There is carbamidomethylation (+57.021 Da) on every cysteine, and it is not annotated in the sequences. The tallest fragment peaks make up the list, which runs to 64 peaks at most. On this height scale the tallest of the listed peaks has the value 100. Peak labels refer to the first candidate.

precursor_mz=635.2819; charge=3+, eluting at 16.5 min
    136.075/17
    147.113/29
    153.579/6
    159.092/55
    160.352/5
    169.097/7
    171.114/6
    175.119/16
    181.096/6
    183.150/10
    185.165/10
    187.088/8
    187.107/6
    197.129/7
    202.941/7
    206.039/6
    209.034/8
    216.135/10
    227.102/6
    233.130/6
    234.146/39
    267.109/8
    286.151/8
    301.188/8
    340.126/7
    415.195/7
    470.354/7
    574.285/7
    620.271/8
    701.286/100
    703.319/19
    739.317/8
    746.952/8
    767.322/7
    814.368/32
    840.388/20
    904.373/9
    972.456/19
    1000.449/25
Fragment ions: 147.113 y1 | 159.092 immonium W | 216.135 y2-H2O | 234.146 y2 | 267.109 int HE | 286.151 b2 | 415.195 b3 | 574.285 y5-CH4SO | 620.271 y5-H2O | 701.286 b6 | 767.322 y6 | 814.368 b7 | 840.388 y7-CH4SO | 904.373 y7 | 972.456 a8 | 1000.449 b8
Interpretation: (fo)-TREGNDLWHEM(ox)QESK
Certainty: probable
Theoretical neutral mass: 1902.8166 Da
Error: +3.8 ppm
Backbone bonds with an ion: 8 of 14
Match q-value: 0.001
Protein match: ATP synthase subunit beta (atpD, A0A0K2G7Z8)
Location: 192-206
Species: Nitrospira moscoviensis
Precursor neutral mass: 1902.824 Da
Stretches of unproven order: T1-R2, G4-D6, E10-E13

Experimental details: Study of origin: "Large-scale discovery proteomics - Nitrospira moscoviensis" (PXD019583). Organism of origin: Nitrospira moscoviensis. The sample: strain: M-1; genome: NZ_CP011801.1; material: cells; medium: NOB mineral salts medium with nitrite; setting: membrane bioreactor, steady state; extract: membrane protein fraction (DDM solubilised). Enzyme used for proteolysis: trypsin. The mass spectrometer used for acquisition was Q Exactive.